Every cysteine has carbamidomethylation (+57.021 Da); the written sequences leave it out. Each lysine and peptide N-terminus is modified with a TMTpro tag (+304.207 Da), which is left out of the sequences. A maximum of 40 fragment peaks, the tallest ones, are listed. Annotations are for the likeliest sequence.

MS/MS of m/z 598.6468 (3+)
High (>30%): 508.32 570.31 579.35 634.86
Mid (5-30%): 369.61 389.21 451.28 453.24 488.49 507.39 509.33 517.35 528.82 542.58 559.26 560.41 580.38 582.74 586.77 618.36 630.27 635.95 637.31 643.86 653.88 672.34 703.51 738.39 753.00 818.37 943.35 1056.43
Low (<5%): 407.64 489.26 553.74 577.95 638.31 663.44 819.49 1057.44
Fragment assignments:
| m/z | ion |
|---|---|
| 389.21 | y3 |
| 488.49 | y4 or b7++ |
| 508.32 | b8-H2O++ |
| 517.35 | b8++ |
| 553.74 | y11++ |
| 559.26 | y5 |
| 582.74 | b9++ |
| 618.36 | b10++ |
| 630.27 | y6 |
| 653.88 | b11++ |
| 703.51 | b12++ |
| 753.00 | b13++ |
| 818.37 | y8 |
| 819.49 | y8 isotope |
Best hit: AAQLCGAGMAAVVDR
ID confidence: 0.90
Not ruled out: SFCEDLTEGK (confidence 0.05)
More than one sequence is compatible with the scan.
Modified residues: only the fixed ones
Molecular formula: C68[13C]7H129N21[15N]2O23S2
Precursor error: -3.5 ppm
Backbone bonds with an ion: 8 of 14
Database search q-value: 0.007
Source protein: Hexokinase-2 (HK2, P52789)
Position in protein: 830-844
Observed mass: 1792.919 Da
Stretches of unproven order: A1-L4, C5-A7, D14-R15

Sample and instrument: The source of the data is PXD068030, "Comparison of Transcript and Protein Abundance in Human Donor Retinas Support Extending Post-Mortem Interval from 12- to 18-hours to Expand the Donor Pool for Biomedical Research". Sample origin: Homo sapiens. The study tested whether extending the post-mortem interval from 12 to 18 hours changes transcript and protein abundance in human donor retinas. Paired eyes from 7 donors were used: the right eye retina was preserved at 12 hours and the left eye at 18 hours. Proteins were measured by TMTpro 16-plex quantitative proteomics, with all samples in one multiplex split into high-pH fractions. Sample details: material: retina (macular punch inferior to fovea); mixed in multiplex: post-mortem interval 12 h and 18 h, 7 donors; fraction: high pH fraction 22% acetonitrile. Enzyme used for proteolysis: trypsin. Fragmentation: CID; instrument: Orbitrap Eclipse. Fragment masses are of low resolution, good to about 0.5 m/z.